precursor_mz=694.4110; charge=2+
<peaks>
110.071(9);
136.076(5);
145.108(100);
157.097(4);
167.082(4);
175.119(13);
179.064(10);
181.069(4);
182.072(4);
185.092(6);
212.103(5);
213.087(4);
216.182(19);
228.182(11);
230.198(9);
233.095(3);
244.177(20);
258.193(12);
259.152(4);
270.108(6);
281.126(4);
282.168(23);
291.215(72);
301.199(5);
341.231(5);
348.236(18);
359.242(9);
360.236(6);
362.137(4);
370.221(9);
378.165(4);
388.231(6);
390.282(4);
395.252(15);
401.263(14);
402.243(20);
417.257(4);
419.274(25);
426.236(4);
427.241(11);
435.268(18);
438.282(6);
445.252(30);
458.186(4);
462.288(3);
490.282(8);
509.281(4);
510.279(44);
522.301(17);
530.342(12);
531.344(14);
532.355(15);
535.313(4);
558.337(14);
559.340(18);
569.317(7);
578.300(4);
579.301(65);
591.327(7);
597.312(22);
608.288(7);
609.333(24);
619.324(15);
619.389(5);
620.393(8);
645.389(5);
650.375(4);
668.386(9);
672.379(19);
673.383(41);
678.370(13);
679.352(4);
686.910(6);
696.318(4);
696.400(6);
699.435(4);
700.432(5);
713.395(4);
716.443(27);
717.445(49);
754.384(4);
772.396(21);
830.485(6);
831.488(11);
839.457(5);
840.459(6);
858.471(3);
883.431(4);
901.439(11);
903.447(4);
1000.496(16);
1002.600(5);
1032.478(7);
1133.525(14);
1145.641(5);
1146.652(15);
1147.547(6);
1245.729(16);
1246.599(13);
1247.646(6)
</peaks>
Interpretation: [iTRAQ4plex]-VGSGLNPSIQK[iTRAQ4plex], 0.99
Formula: C55[13C]6H106N16[15N]2O18 | Theoretical neutral mass: 1386.8074 Da | Error: -0.0 ppm | Explained intensity: 35% | Cleavages seen: 10 of 10 | Neutral mass: 1386.807 Da
Peak annotations: 145.11: intact tag, 291.22: y_1, 445.25: b_4, 716.44: y_5, 419.27: y_2, 402.24: y_2-NH3, 244.18: b_1, 672.38: b_6, 216.18: a_1, 532.36: y_3, 558.34: b_5, 401.26: y_2-H2O, 530.34: a_5, 427.24: b_4-H2O, 370.22: b_3-H2O, 388.23: b_3, 360.24: a_3, 830.49: y_6, 301.20: b_2, 619.39: y_4, 426.24: int PSIQ, 417.26: a_4, 535.31: y_9-H2O^2+

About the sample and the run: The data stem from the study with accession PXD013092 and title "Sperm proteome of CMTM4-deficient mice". Organism: Mus musculus. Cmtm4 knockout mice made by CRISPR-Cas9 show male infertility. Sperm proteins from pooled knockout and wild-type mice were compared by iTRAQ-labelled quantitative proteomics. Conditions of this sample: material: sperm; itraq mix: Cmtm4 knockout and wild type. The protease used was trypsin. Spectra from Q Exactive.